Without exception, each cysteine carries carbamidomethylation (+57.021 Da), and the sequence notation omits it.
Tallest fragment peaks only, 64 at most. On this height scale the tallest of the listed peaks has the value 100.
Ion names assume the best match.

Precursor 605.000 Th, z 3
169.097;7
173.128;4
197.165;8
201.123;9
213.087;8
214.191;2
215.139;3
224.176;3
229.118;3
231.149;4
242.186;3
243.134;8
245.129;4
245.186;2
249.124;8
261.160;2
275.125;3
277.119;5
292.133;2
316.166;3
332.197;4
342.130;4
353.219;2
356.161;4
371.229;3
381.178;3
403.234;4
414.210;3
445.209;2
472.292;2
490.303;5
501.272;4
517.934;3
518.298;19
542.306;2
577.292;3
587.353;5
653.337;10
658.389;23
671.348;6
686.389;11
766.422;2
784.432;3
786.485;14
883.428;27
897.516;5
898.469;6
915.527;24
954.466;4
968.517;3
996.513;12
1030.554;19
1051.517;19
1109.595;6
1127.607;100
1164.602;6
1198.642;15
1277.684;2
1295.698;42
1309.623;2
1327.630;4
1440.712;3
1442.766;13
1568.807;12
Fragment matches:
| m/z | ion |
|---|---|
| 245.186 | y2 |
| 587.353 | y5 |
| 658.389 | y6 |
| 786.485 | y7 |
| 915.527 | y8 |
| 1030.554 | y9 |
| 1127.607 | y10 |
| 1198.642 | y11 |
| 1295.698 | y12 |
| 1442.766 | y13 |
| 242.186 | b2 |
| 371.229 | b3 |
| 518.298 | b4 |
| 686.389 | b6 |
| 898.469 | b8 |
| 1568.807 | b14 |
| 897.516 | y8-H2O |
| 1109.595 | y10-H2O |
| 1277.684 | y12-H2O |
| 224.176 | b2-H2O |
| 353.219 | b3-H2O |
| 501.272 | b4-NH3 |
| 766.422 | b7-NH3 |
| 214.191 | a2 |
| 490.303 | a4 |
| 169.097 | int PA |
| 201.123 | int DI-CO |
| 213.087 | int PD |
| 215.139 | int IE-CO |
| 229.118 | int DI |
| 243.134 | int IE |
| 245.129 | int FP |
| 249.124 | int EF-CO |
| 277.119 | int EF |
| 316.166 | int FPA |
| 342.130 | int PDE |
| 381.178 | int PAPD |
| 414.210 | int ARAD |
| 445.209 | int EFPA |
Possible identities:
* KIEFPAPDEKARADIL (prob. 99%)
Elemental formula: C82H133N21O25
Calculated mass: 1811.9781 Da
Intensity explained: 74%
Cleavages seen: 11 of 15
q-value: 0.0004
From protein: 26S proteasome regulatory subunit 8 (rpt-6, Q9XTT9)
Protein positions: 324-339
Taxon: Caenorhabditis elegans
Precursor neutral mass: 1811.978 Da

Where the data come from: This sample is of Caenorhabditis elegans origin. Sample conditions: strain: syp-4::ha(ie29); gfp::cosa-1(meIs8); genotype: HA-tagged SYP-4, GFP-tagged COSA-1; material: meiotic nuclei from germline; time: young adult (48 hours after L1); medium: peptone-enriched nematode growth medium with E. coli OP50; treatment: bait: anti-HA antibody (SYP-4::HA); extract: anti-HA immunoprecipitation, in-gel digestion. Digestion was done with chymotrypsin.